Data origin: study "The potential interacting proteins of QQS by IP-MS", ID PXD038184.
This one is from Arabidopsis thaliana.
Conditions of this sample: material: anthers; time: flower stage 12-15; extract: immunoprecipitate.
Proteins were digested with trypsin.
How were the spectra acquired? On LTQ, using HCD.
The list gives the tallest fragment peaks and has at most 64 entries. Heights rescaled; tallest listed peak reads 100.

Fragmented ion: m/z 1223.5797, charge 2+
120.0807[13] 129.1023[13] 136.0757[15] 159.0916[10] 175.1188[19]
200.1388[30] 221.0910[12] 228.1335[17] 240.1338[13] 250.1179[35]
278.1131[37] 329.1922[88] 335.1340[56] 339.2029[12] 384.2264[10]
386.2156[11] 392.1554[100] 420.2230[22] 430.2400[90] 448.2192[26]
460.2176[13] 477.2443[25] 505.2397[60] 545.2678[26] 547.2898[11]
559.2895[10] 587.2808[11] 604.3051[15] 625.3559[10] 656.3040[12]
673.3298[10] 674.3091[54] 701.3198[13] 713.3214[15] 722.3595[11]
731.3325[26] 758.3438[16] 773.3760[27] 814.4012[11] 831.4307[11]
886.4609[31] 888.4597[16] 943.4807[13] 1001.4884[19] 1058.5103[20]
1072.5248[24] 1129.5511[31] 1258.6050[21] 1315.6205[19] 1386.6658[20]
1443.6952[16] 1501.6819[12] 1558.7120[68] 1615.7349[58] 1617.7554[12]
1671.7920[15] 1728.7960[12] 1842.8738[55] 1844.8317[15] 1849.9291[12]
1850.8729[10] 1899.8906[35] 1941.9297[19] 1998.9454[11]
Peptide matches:
1) GYNIVGNIGD(+57.02)QWADLVEDTPGR: 45%
2) (+57.02)-GYNIVGNIGDQWADLVEDTPGR: 15%
3) GYNIVGNIGDQWAD(+57.02)LVEDTPGR: 10%
4) anything else: 30%
The peaks do not settle the modification site.
Peak annotations, assuming the first: 430.2400 is y4 | 329.1922 is y3 | 1558.7120 is y13 | 1615.7349 is y14 | 335.1340 is b3 | 1842.8738 is y16 | 674.3091 is y6 | 278.1131 is internal YN | 250.1179 is internal YN-CO | 1899.8906 is y17 | 886.4609 is y8 | 200.1388 is internal NI-CO | 773.3760 is y7 | 448.2192 is b4 | 545.2678 is y5 | 1072.5248 is y10 | 420.2230 is a4 | 1258.6050 is y11 | 1386.6658 is y12 | 175.1188 is y1 | 1001.4884 is y9 | 228.1335 is internal NI | 888.4597 is b9 | 604.3051 is b6 | 136.0757 is Imm-Y | 701.3198 is b7-NH3 | 656.3040 is y6-H2O | 221.0910 is b2 | 1998.9454 is y18 | 547.2898 is b5 | 814.4012 is b8-NH3 | 587.2808 is b6-NH3 | 831.4307 is b8 | 159.0916 is Imm-W | 384.2264 is internal NIVG